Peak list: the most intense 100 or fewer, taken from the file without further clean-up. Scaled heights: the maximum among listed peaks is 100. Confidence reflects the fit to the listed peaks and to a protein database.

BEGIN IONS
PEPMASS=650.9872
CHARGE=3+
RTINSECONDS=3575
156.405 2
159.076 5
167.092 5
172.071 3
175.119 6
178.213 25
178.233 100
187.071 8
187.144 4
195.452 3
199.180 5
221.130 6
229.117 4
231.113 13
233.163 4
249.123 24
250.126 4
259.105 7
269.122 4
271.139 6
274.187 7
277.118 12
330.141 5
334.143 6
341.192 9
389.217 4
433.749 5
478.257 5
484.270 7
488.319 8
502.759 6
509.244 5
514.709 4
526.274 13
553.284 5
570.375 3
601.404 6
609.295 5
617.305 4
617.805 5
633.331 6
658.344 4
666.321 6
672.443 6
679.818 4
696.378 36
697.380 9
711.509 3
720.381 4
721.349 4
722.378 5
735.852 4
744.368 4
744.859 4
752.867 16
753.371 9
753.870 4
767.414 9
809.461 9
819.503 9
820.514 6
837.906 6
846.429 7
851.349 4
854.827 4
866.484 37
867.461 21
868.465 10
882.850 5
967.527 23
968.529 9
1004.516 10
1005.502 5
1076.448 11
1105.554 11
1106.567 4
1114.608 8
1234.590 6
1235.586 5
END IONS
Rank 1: EFAVGNVETHFIEHH(cam)K
Estimated confidence: 65%
Interpreted peaks: 231.113 y(3)-NH3++ | 249.123 a(2)+ | 250.126 a(2)+ isotope | 259.105 b(2)-H2O+ | 271.139 internal VGN | 277.118 b(2)+ | 330.141 b(3)-H2O+ | 341.192 y(2)+ | 478.257 y(3)+ | 502.759 y(7)++ | 553.284 y(8)++ | 609.295 y(9)-NH3++ | 617.805 y(9)++ | 658.344 y(10)-H2O++ | 720.381 y(5)+ | 744.368 y(12)-NH3++ | 752.867 y(12)++ | 753.371 y(12)++ isotope | 753.870 y(12)++ 2nd isotope | 837.906 y(14)++ | 867.461 y(6)+ | 868.465 y(6)+ isotope | 1004.516 y(7)+ | 1105.554 y(8)+ | 1106.567 y(8)+ isotope | 1234.590 y(9)+ | 1235.586 y(9)+ isotope

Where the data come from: Sample organism: Arabidopsis thaliana. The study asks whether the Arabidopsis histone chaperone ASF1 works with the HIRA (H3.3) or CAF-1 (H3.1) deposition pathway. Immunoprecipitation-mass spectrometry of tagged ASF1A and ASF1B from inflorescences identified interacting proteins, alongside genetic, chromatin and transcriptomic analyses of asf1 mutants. Conditions of this sample: strain: Col-0; method: IP-MS, 140 min gradient, Orbitrap. Enzymatic digestion was performed using trypsin. Peptides were fragmented with HCD.